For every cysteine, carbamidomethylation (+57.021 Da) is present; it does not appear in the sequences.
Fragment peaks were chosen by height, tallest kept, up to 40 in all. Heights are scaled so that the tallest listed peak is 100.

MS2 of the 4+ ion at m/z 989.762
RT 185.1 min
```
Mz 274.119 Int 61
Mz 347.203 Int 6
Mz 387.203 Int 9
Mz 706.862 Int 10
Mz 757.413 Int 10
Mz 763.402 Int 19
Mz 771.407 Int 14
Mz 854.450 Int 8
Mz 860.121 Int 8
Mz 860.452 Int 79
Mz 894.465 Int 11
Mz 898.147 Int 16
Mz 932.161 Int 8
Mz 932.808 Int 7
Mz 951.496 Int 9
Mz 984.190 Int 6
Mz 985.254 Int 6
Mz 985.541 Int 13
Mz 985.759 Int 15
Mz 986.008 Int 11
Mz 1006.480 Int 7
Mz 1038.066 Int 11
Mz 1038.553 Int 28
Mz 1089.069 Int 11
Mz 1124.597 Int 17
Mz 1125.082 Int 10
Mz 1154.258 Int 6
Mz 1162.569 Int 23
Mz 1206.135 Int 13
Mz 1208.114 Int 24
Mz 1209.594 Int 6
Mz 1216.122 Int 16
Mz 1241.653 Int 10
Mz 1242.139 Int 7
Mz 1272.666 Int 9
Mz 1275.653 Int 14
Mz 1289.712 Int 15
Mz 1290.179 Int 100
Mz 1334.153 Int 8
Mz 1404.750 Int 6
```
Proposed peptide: TRLSTETGFALLGGHPSFLTTQDIHLGVNESLTDTAR
Reliability: high
Other candidates: none close
Calculated monoisotopic mass: 3955.0076 Da
Matched intensity: 30%
Bonds covered: 10 of 36
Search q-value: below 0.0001
Protein match: Ornithine transcarbamylase, mitochondrial (Otc, P11725)
Protein's organism: Mus musculus
Measured neutral mass: 3955.019 Da
Order taken from the database: T1-G14, P16-L19, T20-D23, G27-V28, N29-E30, S31-D34, T35-R37
Peak annotations: 347.20 (y3), 706.86 (y13++), 763.40 (y7), 771.41 (b15++), 854.45 (b17-H2O++), 894.47 (b25+++), 932.16 (b26+++), 984.19 (b28+++), 985.25 (parent-H2O++++), 986.01 (y18++), 1006.48 (y9), 1162.57 (y11), 1208.11 (y22++), 1216.12 (b23++), 1272.67 (b24++), 1275.65 (y12), 1404.75 (b14)

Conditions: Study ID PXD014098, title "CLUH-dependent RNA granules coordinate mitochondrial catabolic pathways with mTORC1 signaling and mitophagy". Sample organism: Mus musculus. Proteolysis was carried out with trypsin. Recorded with HCD fragmentation (instrument: Q Exactive).